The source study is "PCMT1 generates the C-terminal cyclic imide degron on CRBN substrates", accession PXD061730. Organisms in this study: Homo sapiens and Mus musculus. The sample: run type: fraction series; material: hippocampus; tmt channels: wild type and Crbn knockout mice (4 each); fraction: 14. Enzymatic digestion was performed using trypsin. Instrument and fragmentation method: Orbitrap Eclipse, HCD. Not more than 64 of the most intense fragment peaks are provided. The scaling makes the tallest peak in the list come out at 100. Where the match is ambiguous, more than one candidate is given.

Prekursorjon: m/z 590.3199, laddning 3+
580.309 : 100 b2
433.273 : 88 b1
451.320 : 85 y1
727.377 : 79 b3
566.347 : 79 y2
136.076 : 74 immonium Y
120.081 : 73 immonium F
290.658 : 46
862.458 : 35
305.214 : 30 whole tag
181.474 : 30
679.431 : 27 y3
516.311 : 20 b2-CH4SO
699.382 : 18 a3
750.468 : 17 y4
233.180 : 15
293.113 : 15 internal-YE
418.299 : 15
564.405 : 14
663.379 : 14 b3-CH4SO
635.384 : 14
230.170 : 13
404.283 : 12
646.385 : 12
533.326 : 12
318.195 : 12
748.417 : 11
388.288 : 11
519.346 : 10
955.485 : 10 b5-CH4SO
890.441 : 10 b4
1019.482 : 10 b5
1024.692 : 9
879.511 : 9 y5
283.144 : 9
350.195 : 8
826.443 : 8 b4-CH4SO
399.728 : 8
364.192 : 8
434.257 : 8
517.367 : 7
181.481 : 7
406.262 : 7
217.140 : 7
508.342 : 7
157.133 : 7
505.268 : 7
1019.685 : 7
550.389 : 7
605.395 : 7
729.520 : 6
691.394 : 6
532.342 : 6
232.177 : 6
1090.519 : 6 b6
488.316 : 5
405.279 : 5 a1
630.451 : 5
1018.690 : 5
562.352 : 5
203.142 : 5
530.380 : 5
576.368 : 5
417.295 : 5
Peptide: (tmtpro)-QM(ox)FYEALDK(tmtpro)
Confidence: near certain, 99%
Chemical formula: C68[13C]14H127N13[15N]4O23S
Precursor error: +0.9 ppm
Bond coverage: 8 of 8
Organism: Mus musculus
Measured neutral mass: 1767.938 Da
Termini: one end was not made by the enzyme
Order taken from the database: none